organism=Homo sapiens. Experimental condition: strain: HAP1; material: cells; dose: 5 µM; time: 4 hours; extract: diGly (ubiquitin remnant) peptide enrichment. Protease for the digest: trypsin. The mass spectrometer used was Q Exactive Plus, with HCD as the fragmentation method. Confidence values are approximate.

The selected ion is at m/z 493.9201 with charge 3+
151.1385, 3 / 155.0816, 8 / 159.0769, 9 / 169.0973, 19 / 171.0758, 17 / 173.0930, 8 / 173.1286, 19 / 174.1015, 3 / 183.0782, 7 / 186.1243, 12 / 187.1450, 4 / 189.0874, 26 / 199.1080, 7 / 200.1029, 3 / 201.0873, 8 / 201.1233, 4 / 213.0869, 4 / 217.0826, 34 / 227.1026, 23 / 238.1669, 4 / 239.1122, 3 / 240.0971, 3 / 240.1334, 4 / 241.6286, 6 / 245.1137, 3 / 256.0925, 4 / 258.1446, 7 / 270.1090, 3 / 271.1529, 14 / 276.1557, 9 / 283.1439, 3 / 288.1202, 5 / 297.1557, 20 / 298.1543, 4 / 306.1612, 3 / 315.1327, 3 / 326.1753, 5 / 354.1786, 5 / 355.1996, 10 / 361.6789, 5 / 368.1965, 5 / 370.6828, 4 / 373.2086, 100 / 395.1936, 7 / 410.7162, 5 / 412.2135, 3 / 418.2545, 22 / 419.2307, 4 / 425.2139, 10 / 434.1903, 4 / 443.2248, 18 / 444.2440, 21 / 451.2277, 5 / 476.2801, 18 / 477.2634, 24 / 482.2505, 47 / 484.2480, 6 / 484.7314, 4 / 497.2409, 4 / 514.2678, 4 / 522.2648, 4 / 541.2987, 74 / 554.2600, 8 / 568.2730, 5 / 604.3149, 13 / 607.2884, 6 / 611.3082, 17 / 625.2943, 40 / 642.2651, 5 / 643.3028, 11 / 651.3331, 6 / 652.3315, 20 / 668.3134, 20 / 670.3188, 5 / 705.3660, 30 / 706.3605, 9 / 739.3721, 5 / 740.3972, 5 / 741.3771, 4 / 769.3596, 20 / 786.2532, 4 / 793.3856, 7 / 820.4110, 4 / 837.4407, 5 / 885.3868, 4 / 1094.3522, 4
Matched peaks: 169.0973: AP internal, 173.0930: a2, 183.0782: b2-H2O, 199.1080: PE-CO internal, 200.1029: AQ internal, 201.0873: b2, 227.1026: PE internal, 240.1334: APA internal, 258.1446: y2-H2O, 271.1529: y5(2+), 276.1557: y2, 297.1557: PAQ internal, 326.1753: y6-H2O(2+), 355.1996: y3-H2O, 361.6789: b6-H2O(2+), 370.6828: b6(2+), 373.2086: y3, 395.1936: PAPE internal, 410.7162: y8-NH3(2+), 419.2307: y8(2+), 425.2139: b3-H2O, 443.2248: b3, 444.2440: y4, 541.2987: y5, 554.2600: b4-H2O, 625.2943: b5-H2O, 643.3028: b5, 652.3315: y6-NH3, 740.3972: y7, 793.3856: b7-H2O, 837.4407: y8
Possible sequences:
- EAK[+114.0429]EAPAQPAPEK [99%]
Mods: a diglycine remnant of ubiquitin on K3
Chemical formula: C63H102N18O23
Calculated monoisotopic mass: 1478.7365 Da
Bonds covered: 8 of 12
Source protein: Splicing factor 3A subunit 2 (SF3A2, Q15428)
Measured neutral mass: 1478.738 Da
Order taken from the database: E1-A2, E4-A5, A7-Q8, E12-K13